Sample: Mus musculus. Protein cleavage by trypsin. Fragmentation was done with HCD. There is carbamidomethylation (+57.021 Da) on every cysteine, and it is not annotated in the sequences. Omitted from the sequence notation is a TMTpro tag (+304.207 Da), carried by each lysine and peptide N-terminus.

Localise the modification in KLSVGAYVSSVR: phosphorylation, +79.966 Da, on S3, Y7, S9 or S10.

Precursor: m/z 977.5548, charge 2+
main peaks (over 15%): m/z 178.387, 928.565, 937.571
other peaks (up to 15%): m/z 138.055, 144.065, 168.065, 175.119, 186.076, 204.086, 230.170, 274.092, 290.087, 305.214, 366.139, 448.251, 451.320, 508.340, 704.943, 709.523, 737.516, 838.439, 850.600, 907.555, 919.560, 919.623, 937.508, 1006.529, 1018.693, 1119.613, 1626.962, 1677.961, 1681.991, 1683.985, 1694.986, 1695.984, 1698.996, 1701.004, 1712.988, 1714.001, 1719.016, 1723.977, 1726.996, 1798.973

Assigned site S3: KLS[Phospho]VGAYVSSVR. Localization to S3 is in line with y8 at 838.439 and y9 at 937.508; localization to Y7 is not. Judged by y4 at 448.251, y8 at 838.439 and y9 at 937.508, the fit is to S3 and not to S9. Localization to S3 is in line with y4 at 448.251, y8 at 838.439 and y9 at 937.508; localization to S10 is not.

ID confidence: 99%
Peak identities: 175.119 [y1]; 448.251 [y4]; 838.439 [y8]; 937.508 [y9]; 737.516 [b1]; 850.600 [b2]; 1006.529 [y10-H3PO4]; 1119.613 [y11-H3PO4]; 919.623 [b3-H3PO4]; 1018.693 [b4-H3PO4]; 704.943 [b8-H3PO4^2+]; 709.523 [a1]; 928.565 [precursor-H3PO4^2+]; 305.214 [tag ion]